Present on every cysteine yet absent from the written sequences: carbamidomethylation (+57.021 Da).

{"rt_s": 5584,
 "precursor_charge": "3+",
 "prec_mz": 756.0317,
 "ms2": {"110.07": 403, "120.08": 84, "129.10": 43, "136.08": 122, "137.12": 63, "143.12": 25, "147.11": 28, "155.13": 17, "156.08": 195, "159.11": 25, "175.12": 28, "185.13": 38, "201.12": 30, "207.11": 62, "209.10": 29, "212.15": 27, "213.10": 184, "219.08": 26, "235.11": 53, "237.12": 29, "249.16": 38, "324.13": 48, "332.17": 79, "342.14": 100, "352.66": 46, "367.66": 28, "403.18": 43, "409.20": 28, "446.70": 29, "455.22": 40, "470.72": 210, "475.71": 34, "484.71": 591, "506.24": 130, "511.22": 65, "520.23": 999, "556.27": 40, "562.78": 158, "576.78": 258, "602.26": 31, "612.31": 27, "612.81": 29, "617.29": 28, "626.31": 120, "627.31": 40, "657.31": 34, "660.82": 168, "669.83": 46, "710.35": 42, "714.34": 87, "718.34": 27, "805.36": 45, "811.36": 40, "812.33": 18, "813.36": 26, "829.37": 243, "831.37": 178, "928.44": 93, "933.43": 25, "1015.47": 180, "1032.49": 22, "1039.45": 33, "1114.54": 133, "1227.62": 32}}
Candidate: FSTHESAAHAIVSVN[+0.9840]GTTIEGH, probability 99%
PTMs: deamidation on N15; Formula: C97H148N28O35; Calculated monoisotopic mass: 2265.0662 Da; Error: +3.1 ppm; Intensity explained: 76%; From protein: Nucleolysin TIAR (TIAL1, Q01085); Taxon: Homo sapiens; Residues the ladder does not order: F1-S2, T3-E5, S6-A8
Fragment annotation: 156.08 y1, 213.10 y2, 342.14 y3, 455.22 y4, 556.27 y5, 657.31 y6, 714.34 y7, 829.37 y8, 928.44 y9, 1015.47 y10, 1114.54 y11, 1227.62 y12, 235.11 b2, 602.26 b5, 831.37 b8, 484.71 b9(2+), 1039.45 b10, 520.23 b10(2+), 576.78 b11(2+), 626.31 b12(2+), 669.83 b13(2+), 324.13 y3-H2O, 811.36 y8-H2O, 813.36 b8-H2O, 475.71 b9-H2O(2+), 511.22 b10-H2O(2+), 660.82 b13-H2O(2+), 710.35 b14-H2O(2+), 207.11 a2, 185.13 internal AI, 209.10 internal AH, 110.07 Imm-H, 120.08 Imm-F

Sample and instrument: Organism of origin: Homo sapiens. Recorded for this sample: material: formalin-fixed paraffin-embedded tumor tissue; clinical group: diffuse large B-cell lymphoma; mixed: patient tumor and super-SILAC cell line standard; extract: tryptic peptides, strong anion exchange fractionation. Note that fragmentation was by HCD.